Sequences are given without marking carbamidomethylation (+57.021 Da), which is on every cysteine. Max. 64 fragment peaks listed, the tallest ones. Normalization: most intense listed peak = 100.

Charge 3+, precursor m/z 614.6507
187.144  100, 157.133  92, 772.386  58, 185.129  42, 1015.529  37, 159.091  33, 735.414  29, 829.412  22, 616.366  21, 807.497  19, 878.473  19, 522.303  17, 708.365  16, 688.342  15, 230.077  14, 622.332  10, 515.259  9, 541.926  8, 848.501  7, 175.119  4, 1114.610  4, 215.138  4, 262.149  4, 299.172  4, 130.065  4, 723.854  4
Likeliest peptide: AINPACTVHAVADFVTR [very high]
Modifications: only the fixed ones
Theoretical neutral mass: 1840.9254 Da
Mass error: +2.6 ppm
Intensity explained: 58%
Bond coverage: 10 of 16
Protein match: tRNA threonylcarbamoyladenosine dehydratase (tcdA, Q88MP3)
Organism: Pseudomonas putida
Stretches of unproven order: A1-I2, C6-T7, A10-V11, A12-D13, F14-T16
Fragment annotation:
187.144  100 <unknown>, 157.133  92 <a2>, 772.386  58 <y14(2+)>, 185.129  42 <b2>, 1015.529  37 <y9>, 159.091  33 <unknown>, 735.414  29 <unknown>, 829.412  22 <y15(2+)>, 616.366  21 <unknown>, 807.497  19 <unknown>, 878.473  19 <y8>, 522.303  17 <y4>, 708.365  16 <y6>, 688.342  15 <y12(2+)>, 230.077  14 <unknown>, 622.332  10 <unknown>, 515.259  9 <y14(3+)>, 541.926  8 <unknown>, 848.501  7 <unknown>, 175.119  4 <y1>, 1114.610  4 <y10>, 215.138  4 <unknown>, 262.149  4 <unknown>, 299.172  4 <b3>, 130.065  4 <unknown>, 723.854  4 <y13(2+)>

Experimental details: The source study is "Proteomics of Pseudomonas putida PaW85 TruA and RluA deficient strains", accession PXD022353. The sample under study is from Pseudomonas putida KT2440. Proteins were cut into peptides with trypsin. The peptides were measured on LTQ Orbitrap XL.